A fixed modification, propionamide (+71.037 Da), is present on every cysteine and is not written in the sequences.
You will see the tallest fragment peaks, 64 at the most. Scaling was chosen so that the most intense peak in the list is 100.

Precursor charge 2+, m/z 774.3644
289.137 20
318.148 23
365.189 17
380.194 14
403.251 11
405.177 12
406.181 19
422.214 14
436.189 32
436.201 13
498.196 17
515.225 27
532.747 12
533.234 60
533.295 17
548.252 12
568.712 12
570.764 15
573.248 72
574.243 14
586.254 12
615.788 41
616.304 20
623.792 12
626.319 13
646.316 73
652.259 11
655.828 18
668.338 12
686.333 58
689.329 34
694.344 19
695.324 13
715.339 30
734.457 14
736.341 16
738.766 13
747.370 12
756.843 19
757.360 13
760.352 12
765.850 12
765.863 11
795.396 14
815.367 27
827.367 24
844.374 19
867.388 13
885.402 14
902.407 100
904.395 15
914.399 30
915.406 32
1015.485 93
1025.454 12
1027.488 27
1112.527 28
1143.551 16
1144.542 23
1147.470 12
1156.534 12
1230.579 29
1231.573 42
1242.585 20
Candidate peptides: no reliable match
Neutral mass: 1546.714 Da

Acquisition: The sample was obtained from Homo sapiens. Sample details: material: cerebral cortex; clinical group: chronic traumatic encephalopathy; extract: sarkosyl-insoluble fraction. Protease used: trypsin. Analysis was carried out on timsTOF Pro.